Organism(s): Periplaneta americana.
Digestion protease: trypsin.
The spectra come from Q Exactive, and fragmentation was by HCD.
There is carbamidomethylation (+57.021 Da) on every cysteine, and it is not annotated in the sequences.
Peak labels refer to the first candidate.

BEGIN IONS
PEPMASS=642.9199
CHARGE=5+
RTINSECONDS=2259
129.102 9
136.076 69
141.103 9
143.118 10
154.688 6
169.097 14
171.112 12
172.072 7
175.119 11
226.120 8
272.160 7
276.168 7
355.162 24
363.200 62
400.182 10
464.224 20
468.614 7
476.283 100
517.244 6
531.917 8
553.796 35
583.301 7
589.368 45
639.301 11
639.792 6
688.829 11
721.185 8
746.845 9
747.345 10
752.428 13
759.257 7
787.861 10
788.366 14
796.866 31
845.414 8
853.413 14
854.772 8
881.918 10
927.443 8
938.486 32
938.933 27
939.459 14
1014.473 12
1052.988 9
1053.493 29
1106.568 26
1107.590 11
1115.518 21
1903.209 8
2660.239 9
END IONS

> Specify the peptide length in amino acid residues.
Residues: 29.

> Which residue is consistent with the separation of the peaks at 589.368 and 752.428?
With a residue mass of 163.063, tyrosine (Y) matches the gap of 163.060.

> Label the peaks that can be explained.
175.119 [y1], 276.168 [y2], 363.200 [y3], 476.283 [y4], 589.368 [y5], 752.428 [y6], 938.486 [y8], 1106.568 [y10], 553.796 [y10 2+], 226.120 [b6 3+], 639.301 [b11 2+], 688.829 [b12 2+], 796.866 [b14 2+], 853.413 [b15 2+], 881.918 [b16 2+], 938.933 [b17 2+], 1052.988 [b19 2+], 464.224 [b4-H2O], 787.861 [b14-H2O 2+], 788.366 [b14-NH3 2+], 141.103 [int(PA-CO)], 143.118 [int(LG-CO)], 169.097 [int(PA)], 171.112 [int(LG)], 172.072 [int(GN)], 272.160 [int(TLG)], 355.162 [int(PAGE)], 400.182 [int(GNLD)], 136.076 [immonium Y]

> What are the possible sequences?
1. TDKHPPKDWGDVDTLGNLDPAGEYIISTR 99%

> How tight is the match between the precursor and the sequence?
The deviation from the calculated m/z of 642.9199 is +0.1 ppm.

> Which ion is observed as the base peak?
Assignment for m/z 476.283: y4, i.e. the last 4 residues (ISTR), charge 1+.